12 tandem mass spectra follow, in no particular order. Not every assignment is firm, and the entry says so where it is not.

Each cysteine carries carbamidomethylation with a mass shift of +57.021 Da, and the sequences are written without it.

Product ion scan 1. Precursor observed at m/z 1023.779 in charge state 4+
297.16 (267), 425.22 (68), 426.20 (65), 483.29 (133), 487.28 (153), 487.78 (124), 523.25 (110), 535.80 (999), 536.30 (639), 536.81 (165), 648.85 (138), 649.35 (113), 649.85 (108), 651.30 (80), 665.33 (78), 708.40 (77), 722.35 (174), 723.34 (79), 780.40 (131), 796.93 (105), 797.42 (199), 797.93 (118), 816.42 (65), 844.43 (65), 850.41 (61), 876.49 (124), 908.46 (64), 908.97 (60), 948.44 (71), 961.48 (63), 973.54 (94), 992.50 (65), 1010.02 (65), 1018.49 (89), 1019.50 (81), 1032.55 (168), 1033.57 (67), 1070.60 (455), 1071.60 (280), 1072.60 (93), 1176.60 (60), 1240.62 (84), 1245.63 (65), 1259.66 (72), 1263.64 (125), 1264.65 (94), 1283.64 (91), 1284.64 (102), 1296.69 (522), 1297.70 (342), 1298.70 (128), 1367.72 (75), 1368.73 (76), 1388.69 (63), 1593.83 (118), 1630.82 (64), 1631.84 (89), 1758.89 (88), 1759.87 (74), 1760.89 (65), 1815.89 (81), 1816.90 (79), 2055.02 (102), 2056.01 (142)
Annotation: none made
Best match: not identified

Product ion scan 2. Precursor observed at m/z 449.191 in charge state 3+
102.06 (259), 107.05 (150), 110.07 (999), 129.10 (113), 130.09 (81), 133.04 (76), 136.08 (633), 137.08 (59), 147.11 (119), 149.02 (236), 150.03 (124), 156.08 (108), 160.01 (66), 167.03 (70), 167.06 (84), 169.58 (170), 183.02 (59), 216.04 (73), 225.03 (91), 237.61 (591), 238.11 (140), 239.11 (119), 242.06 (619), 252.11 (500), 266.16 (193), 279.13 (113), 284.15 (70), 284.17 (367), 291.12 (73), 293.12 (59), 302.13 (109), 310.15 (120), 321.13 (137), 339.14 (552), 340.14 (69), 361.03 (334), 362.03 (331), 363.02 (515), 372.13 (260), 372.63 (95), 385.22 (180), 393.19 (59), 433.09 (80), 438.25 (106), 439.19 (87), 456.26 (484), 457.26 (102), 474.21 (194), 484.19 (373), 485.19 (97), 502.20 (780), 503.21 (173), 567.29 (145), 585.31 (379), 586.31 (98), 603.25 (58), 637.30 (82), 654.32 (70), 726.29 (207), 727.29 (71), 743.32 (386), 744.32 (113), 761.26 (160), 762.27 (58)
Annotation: none made
Best match: none found

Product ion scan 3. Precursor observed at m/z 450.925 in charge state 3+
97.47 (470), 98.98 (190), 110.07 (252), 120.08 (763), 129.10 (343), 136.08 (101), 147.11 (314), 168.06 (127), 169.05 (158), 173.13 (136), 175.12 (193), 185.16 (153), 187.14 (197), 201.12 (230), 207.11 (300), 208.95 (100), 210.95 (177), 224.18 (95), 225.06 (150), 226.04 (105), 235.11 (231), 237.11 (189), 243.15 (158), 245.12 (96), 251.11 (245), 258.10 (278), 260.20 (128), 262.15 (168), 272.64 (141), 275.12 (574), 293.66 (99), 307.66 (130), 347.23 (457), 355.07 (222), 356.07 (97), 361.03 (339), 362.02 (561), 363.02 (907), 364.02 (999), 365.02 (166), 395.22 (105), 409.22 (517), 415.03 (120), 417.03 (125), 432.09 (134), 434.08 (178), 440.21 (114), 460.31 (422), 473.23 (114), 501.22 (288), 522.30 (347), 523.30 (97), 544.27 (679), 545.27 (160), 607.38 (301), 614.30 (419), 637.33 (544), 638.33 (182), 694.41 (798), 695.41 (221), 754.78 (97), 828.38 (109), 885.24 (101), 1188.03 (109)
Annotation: 147.11: y1 +K | 260.20: y2 +L | 187.14: y3(2+) +L | 501.22: y4 +Q | 251.11: y4(2+) | 614.30: y5 +L | 307.66: y5(2+) | 415.03: y7(2+) +SK | 364.02: b3 +(ac)-GYT | 417.03: b4-18 | 136.08: imm(Y) | 365.02: b3+i
Best match: (ac)-GYTASSKLQLLK (0.99)
Theoretical neutral mass: 1349.7555 Da | Intensity explained: 19% | Bonds covered: 7 of 11

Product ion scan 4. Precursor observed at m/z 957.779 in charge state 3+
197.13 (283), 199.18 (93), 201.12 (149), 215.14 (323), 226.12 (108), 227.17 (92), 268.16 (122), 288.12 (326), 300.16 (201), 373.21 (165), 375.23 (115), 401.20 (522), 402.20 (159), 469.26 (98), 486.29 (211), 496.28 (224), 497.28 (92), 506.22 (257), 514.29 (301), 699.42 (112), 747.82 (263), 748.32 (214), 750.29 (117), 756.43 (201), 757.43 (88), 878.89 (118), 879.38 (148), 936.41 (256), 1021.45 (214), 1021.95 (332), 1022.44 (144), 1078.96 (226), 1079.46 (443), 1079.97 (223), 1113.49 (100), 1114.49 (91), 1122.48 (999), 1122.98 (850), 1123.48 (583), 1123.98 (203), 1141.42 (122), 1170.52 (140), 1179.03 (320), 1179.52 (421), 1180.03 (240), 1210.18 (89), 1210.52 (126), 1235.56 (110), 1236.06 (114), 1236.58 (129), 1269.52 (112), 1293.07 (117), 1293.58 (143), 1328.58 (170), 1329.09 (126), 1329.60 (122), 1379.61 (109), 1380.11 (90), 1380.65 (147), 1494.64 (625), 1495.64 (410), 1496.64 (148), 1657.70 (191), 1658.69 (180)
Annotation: none made
Best match: no peptide assigned

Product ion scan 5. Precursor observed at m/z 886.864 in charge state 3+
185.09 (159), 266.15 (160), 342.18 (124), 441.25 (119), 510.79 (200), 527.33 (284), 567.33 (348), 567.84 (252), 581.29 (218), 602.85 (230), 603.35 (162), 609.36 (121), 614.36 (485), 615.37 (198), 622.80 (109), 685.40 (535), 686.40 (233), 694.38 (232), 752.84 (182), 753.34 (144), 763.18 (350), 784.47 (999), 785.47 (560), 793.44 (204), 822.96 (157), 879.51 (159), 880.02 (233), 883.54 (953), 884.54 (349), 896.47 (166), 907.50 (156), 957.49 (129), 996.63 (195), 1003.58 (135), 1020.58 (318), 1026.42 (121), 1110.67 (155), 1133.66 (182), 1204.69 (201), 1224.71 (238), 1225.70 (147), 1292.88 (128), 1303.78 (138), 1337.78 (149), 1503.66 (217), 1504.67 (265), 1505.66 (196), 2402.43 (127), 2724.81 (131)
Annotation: none made
Best match: no confident match

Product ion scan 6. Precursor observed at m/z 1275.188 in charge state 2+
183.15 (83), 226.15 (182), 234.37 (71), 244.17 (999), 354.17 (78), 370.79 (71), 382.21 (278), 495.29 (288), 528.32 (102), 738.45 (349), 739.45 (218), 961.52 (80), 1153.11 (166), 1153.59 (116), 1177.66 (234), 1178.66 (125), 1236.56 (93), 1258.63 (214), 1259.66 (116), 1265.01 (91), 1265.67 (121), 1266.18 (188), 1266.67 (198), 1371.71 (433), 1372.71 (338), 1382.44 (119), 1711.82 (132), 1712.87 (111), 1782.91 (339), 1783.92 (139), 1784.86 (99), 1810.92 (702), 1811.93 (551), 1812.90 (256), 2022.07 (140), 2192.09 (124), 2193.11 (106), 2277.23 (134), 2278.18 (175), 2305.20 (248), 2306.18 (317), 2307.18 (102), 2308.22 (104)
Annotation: none made
Best match: unidentified

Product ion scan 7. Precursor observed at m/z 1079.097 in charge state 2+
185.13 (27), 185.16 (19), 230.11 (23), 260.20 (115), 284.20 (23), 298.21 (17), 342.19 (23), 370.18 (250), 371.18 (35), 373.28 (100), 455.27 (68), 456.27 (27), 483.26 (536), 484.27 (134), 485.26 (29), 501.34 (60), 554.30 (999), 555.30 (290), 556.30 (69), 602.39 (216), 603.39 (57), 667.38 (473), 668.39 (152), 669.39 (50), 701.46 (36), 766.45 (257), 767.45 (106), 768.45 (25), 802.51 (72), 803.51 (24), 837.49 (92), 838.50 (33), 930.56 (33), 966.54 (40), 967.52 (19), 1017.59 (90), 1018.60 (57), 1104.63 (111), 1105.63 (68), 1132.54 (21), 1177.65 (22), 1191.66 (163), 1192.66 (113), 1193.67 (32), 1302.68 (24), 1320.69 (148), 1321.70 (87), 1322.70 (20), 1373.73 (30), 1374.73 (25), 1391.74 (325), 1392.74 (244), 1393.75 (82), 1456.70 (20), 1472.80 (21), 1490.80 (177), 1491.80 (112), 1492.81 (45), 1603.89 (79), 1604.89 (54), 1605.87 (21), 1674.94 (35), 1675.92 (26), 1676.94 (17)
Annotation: none made
Best match: no reliable match

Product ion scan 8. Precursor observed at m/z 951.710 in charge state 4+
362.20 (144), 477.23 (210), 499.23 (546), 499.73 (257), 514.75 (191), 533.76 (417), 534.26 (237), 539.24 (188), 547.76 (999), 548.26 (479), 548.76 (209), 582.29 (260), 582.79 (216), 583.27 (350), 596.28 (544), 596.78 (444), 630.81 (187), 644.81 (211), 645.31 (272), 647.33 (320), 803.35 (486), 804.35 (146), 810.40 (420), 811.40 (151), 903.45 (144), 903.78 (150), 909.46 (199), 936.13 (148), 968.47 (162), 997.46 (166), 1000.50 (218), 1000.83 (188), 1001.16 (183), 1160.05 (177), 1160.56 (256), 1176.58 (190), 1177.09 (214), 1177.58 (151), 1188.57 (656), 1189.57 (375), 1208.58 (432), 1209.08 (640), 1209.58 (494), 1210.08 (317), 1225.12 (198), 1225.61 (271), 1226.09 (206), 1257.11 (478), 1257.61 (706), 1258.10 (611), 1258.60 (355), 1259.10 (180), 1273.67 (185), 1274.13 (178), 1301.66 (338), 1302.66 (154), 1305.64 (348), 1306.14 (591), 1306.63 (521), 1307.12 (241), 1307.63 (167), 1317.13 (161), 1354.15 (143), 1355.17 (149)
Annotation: none made
Best match: no confident match

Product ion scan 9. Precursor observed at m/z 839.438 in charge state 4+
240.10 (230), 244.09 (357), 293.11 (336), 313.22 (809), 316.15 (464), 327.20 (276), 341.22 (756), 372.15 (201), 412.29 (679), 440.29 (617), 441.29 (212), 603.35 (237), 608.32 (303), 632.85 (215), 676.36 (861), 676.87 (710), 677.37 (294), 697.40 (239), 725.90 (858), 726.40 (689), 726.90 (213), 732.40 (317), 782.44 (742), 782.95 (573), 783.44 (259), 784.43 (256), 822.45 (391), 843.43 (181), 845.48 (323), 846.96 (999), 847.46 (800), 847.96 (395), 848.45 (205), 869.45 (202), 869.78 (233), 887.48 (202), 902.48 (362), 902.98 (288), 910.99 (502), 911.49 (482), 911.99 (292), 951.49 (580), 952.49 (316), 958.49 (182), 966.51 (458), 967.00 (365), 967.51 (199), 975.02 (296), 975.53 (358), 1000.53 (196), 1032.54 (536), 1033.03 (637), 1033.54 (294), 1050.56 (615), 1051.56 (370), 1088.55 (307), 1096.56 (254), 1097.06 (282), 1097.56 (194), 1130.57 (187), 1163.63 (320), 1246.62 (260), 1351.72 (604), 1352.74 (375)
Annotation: none made
Best match: no confident match

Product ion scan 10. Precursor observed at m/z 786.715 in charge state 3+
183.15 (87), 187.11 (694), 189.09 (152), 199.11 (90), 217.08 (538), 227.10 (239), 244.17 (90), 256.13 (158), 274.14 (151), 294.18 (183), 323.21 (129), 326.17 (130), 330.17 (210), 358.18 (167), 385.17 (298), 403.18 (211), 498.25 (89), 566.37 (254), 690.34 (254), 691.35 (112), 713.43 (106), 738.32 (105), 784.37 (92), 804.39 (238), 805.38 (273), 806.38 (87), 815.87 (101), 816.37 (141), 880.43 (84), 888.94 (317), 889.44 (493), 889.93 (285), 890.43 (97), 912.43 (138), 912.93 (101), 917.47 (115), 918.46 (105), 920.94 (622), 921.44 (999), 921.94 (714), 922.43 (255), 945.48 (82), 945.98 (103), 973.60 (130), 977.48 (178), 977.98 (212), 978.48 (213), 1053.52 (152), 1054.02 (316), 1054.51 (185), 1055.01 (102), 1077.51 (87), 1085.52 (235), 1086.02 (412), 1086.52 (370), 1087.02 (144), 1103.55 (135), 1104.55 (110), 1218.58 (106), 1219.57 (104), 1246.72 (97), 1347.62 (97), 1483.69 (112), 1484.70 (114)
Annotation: none made
Best match: unknown

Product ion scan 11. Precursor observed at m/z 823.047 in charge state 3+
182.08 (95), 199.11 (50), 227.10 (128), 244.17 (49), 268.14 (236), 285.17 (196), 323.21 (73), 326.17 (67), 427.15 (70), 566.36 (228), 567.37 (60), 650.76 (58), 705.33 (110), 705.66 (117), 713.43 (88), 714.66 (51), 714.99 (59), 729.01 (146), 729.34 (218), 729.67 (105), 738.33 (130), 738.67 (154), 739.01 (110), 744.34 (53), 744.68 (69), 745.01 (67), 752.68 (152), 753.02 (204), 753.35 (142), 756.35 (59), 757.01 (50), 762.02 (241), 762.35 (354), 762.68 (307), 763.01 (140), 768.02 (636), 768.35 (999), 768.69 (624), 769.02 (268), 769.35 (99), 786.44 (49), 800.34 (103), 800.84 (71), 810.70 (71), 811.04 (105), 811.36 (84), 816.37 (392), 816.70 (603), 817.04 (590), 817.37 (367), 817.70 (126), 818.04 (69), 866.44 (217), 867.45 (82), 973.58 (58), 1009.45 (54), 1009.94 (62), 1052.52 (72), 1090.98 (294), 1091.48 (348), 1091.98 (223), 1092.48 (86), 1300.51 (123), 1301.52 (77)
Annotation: none made
Best match: no reliable match

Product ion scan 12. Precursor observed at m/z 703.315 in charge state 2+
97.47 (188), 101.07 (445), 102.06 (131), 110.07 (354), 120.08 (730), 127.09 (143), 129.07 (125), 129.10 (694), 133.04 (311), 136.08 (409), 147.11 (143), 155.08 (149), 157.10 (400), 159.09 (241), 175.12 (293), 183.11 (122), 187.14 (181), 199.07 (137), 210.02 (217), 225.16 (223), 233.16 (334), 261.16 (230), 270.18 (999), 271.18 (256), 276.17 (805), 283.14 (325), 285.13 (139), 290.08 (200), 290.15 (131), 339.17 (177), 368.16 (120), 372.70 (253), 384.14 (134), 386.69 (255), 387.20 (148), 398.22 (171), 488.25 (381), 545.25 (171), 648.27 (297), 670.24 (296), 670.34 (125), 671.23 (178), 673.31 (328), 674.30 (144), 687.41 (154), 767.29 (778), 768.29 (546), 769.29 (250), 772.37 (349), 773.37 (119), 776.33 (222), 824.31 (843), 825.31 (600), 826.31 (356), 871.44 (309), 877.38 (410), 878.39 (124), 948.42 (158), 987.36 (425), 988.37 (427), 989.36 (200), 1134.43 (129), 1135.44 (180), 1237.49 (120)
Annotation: none made
Best match: unassigned

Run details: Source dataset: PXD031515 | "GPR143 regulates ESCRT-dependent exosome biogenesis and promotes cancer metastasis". Derived from Homo sapiens. Instrument used: Q Exactive. Fragment m/z values are accurate only to about 0.5.